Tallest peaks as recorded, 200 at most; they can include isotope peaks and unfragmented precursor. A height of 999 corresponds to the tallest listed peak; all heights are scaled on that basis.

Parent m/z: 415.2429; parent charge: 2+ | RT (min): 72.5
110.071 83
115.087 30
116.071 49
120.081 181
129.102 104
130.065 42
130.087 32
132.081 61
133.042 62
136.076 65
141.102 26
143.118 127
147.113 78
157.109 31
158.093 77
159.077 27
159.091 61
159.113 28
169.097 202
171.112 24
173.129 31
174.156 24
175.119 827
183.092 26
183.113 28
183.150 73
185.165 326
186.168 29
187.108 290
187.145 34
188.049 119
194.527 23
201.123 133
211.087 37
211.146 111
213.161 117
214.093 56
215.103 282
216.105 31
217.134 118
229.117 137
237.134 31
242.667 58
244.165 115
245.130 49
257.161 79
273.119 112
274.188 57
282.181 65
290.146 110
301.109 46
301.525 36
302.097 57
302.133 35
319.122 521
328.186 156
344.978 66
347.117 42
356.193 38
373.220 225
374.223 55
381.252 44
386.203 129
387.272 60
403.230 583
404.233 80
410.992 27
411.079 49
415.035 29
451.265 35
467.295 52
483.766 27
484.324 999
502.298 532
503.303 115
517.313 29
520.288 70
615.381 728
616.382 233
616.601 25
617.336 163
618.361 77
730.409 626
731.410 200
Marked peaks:
175.12	y1 +R
290.15	y2 +D
403.23	y3 +L
502.30	y4 +V
615.38	y5 +L
730.41	y6 +D
215.10	b2 +VD
328.19	b3 +L
157.11	y1-18
158.09	y1-17
273.12	y2-17
386.20	y3-17
187.11	a2
185.17	LV-28 internal
201.12	DL-28 internal
213.16	LV internal
229.12	DL internal
186.17	LV-28 internal iso1
216.11	b2 iso1
404.23	y3 iso1
503.30	y4 iso1
616.38	y5 iso1
731.41	y6 iso1
Sequences that fit:
1) VDLVLDR (firm, 99%)
Mods: none; Chemical formula: C36H64N10O12; Monoisotopic mass: 828.4705 Da; Mass error: +0.9 ppm; Explained intensity: 53%; Backbone bonds with an ion: 6 of 6; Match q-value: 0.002; Neutral mass: 828.471 Da; Termini: one end was not made by the enzyme; Order taken from the database: none

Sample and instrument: Biological source: Dreissena rostriformis bugensis. The sample: material: digestive gland. Proteins were digested with trypsin. Spectra were acquired on Q Exactive HF-X.